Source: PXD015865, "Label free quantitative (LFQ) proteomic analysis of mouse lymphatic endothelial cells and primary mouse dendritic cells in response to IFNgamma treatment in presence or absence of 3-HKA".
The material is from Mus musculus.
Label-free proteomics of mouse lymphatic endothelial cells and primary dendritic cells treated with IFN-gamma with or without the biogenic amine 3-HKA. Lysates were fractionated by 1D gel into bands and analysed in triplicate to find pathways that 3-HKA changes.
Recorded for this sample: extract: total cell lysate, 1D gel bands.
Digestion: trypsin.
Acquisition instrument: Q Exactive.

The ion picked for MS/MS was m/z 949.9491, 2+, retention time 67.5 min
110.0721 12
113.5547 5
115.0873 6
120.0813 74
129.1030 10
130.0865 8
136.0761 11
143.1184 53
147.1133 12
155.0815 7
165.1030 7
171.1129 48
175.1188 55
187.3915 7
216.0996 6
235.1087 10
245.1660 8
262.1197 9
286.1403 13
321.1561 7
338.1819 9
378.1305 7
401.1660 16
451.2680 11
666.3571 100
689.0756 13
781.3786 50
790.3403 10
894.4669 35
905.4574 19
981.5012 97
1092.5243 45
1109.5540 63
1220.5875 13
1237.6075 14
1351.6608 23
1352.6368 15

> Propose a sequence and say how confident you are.
AVDDFNQQSLDTNLYR
Confidence: secure

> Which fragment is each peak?
  175.12 y1
  338.18 y2
  451.27 y3
  666.36 y5
  781.38 y6
  894.47 y7
  981.50 y8
  1109.55 y9
  1237.61 y10
  1351.66 y11
  171.11 b2
  286.14 b3
  401.17 b4
  790.34 b7
  321.16 y2-NH3
  1092.52 y9-NH3
  1220.59 y10-NH3
  143.12 a2
  216.10 int QS
  262.12 int FN
  378.13 int DDF
  120.08 F immonium
  136.08 Y immonium

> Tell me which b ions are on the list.
b2, b3, b4 and b7.

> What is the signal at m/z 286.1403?
The peak at m/z 286.1403 is the ion b3, which here means the first 3 residues (AVD), charge 1+.

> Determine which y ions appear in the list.
y1, y2, y3, y5, y6, y7, y8, y9, y10 and y11.